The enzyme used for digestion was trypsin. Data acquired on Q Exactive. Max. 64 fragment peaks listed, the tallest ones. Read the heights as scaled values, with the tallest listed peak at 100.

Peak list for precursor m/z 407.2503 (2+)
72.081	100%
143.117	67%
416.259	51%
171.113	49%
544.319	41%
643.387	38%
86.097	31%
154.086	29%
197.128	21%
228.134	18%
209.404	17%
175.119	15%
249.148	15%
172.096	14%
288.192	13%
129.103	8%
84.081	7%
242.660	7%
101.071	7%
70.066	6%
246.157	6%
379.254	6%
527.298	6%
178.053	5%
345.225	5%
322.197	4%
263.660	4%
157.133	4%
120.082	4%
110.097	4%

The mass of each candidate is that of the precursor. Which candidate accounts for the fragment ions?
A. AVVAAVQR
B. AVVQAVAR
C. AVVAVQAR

B; AVVQAVAR. Looking at matched b and y ions, we get 5 for A, 8 for B and 6 for C.

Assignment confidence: very strong, 99%
Explained peaks:
imm. V	72.081
imm. Q	101.071
a2	143.117
b2	171.113
y1	175.119
int. VQ	228.134
y2	246.157
y6++	322.197
y3	345.225
y4	416.259
y5-NH3	527.298
y5	544.319
y6	643.387